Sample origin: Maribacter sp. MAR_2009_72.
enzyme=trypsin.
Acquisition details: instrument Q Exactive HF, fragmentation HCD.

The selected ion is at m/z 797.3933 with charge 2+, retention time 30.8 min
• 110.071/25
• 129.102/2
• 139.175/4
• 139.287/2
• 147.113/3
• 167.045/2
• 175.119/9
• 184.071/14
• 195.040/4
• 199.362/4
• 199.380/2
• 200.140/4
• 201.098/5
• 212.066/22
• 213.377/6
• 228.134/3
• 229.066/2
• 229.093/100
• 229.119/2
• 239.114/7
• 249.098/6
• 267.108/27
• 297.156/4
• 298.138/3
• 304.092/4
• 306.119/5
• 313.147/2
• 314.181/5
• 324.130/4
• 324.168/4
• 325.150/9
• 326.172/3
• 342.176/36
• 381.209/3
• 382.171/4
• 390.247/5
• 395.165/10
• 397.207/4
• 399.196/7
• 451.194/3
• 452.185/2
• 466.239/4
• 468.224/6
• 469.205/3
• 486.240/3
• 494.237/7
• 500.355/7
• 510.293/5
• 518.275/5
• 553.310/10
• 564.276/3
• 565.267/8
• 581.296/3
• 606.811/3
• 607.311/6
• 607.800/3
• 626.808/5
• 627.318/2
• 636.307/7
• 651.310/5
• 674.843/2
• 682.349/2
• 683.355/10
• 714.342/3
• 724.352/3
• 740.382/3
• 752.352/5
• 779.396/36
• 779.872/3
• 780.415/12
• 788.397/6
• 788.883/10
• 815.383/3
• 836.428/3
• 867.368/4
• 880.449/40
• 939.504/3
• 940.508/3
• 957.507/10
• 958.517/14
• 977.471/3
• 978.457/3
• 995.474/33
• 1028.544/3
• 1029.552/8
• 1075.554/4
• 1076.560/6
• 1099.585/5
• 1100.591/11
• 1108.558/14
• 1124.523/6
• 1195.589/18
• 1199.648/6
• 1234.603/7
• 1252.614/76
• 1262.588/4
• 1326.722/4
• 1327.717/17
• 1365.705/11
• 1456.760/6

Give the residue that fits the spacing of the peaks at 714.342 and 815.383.
It works out to 101.041, which fits threonine (T) (residue mass 101.048).

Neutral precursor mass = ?
1592.772 Da, from (m/z − 1.00728) × 2.

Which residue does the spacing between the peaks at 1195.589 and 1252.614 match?
Measured gap 57.025 versus residue mass 57.021: a match to glycine (G).

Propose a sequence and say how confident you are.
1. NNIGSIDTPEYSRK [90%]

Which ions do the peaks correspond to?
129.102 (y1-H2O), 147.113 (y1), 200.140 (int. NI-CO), 201.098 (a2), 212.066 (b2-NH3), 228.134 (int. NI), 229.093 (b2), 229.119 (int. ID), 314.181 (a3), 324.168 (b3-H2O), 325.150 (b3-NH3), 342.176 (b3), 382.171 (b4-NH3), 390.247 (y3), 399.196 (b4), 468.224 (b5-H2O), 469.205 (b5-NH3), 486.240 (b5), 553.310 (y4), 581.296 (b6-H2O), 626.808 (y11++), 674.843 (y12-NH3++), 682.349 (y5), 683.355 (y12++), 714.342 (b7), 724.352 (b13++), 740.382 (y13++), 779.396 (y6), 788.397 (prec-H2O++), 788.883 (prec-NH3++), 815.383 (b8), 880.449 (y7), 977.471 (y8-H2O), 978.457 (y8-NH3), 995.474 (y8), 1108.558 (y9), 1195.589 (y10), 1234.603 (y11-H2O), 1252.614 (y11), 1365.705 (y12)
Another precursor seems to contribute: HEGAVAAPTAGLHFSK, charge 2, m/z 796.91; its peaks: 267.108 (b2), 324.130 (b3), 395.165 (b4), 494.237 (b5), 565.267 (b6), 636.307 (b7), 957.507 (y9), 1028.544 (y10), 1075.554 (b12), 1099.585 (y11)